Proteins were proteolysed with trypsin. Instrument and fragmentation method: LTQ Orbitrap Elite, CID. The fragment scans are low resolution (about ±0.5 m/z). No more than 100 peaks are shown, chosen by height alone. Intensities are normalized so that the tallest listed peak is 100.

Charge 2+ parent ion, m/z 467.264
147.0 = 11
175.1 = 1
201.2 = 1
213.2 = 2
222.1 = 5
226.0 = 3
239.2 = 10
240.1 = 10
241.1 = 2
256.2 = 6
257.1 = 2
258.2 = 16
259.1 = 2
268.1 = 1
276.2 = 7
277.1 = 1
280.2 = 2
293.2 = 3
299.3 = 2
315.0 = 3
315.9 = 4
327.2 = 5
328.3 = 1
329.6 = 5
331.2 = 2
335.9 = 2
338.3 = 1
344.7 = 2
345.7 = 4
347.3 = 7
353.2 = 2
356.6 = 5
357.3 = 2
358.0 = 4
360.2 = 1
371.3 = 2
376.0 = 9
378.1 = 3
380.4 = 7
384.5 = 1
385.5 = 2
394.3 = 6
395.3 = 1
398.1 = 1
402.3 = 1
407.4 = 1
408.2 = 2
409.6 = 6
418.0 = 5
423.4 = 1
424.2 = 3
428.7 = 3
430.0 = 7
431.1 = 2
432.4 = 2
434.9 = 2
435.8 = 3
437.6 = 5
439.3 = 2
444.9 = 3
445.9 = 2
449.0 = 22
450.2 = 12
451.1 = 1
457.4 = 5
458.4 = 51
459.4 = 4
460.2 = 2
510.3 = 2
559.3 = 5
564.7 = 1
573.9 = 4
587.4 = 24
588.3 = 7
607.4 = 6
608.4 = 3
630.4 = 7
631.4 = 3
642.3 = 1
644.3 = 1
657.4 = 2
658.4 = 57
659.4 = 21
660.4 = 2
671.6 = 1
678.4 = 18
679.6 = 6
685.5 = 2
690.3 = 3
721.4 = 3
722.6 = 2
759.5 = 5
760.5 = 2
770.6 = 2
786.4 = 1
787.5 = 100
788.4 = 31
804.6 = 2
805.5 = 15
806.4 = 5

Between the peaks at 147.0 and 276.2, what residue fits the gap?
The step is 129.2; glutamate (E) has residue mass 129.0 and matches it.

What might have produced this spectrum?
VRAPYAEK - near certain, 99%

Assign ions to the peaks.
147.0 y1, 239.2 b2-NH3, 258.2 y2-H2O, 276.2 y2, 299.3 a3, 327.2 b3, 347.3 y3, 458.4 p-H2O^2, 559.3 a5, 587.4 b5, 588.3 b5 13C, 607.4 y5, 630.4 a6, 658.4 b6, 659.4 b6 13C, 678.4 y6, 679.6 y6 13C, 759.5 a7, 787.5 b7, 788.4 b7 13C

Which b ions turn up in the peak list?
b3, b5, b6 and b7.

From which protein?
Thiosulfohydrolase SoxB (A0A1V0PKV9), residues 371 to 378; it is shared, with other genes numbering 3.